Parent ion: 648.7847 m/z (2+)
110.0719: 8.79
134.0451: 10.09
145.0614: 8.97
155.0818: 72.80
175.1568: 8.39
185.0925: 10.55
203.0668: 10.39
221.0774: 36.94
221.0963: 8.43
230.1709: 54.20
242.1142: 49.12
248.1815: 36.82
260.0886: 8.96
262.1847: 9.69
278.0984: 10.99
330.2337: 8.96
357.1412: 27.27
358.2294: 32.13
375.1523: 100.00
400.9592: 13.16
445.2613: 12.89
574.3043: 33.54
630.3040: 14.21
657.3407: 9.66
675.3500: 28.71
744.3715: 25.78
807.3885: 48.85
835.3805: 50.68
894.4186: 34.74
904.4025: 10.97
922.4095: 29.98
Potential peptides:
1) (+229.16)-QSETC(+57.02)SPGSD (confidence 99%)
Elemental formula: C47[13C]4H82N13[15N]O23S | Theoretical neutral mass: 1295.5503 Da | Share of listed intensity explained: 85% | Cleavages seen: 9 of 9 | Observed mass: 1295.555 Da | Order taken from the database: none
Interpreted peaks: {"y1": 134.0451, "int. GS": 145.0614, "int. PG": 155.0818, "int. SP": 185.0925, "y2-H2O": 203.0668, "y2": 221.0774, "intact tag": 230.1709, "int. SPG": 242.1142, "y3-H2O": 260.0886, "y3": 278.0984, "a1": 330.2337, "y4-H2O": 357.1412, "b1": 358.2294, "y4": 375.1523, "b2": 445.2613, "b3": 574.3043, "b4-H2O": 657.3407, "b4": 675.3500, "a5": 807.3885, "b5": 835.3805, "a6": 894.4186, "b6-H2O": 904.4025, "b6": 922.4095}

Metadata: Proteolytic enzyme: trypsin. Analysis was carried out on Q Exactive HF.